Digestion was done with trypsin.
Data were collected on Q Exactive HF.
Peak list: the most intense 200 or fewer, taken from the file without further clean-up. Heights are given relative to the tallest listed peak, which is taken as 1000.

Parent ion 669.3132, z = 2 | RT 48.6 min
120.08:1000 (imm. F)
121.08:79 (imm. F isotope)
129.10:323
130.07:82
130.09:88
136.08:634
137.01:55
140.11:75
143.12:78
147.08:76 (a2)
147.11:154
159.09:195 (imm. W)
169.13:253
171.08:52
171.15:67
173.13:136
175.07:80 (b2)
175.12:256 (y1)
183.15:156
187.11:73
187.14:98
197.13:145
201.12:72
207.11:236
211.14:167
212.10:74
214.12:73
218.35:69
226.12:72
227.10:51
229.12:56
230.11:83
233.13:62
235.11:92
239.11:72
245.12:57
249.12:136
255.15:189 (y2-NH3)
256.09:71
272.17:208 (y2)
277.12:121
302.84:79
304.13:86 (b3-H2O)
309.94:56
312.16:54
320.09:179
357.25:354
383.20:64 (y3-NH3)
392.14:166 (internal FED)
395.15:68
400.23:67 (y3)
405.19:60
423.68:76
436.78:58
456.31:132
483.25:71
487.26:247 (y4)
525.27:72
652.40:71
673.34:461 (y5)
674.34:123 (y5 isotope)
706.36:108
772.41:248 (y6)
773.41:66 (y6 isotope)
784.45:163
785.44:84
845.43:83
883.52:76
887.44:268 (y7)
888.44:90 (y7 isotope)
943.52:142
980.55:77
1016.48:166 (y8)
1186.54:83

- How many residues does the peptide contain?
  Peptide length = 11 residues.

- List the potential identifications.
  SSFEDVWSQPR - strong, 90%

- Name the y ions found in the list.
  y1, y2, y3, y4, y5, y6, y7 and y8.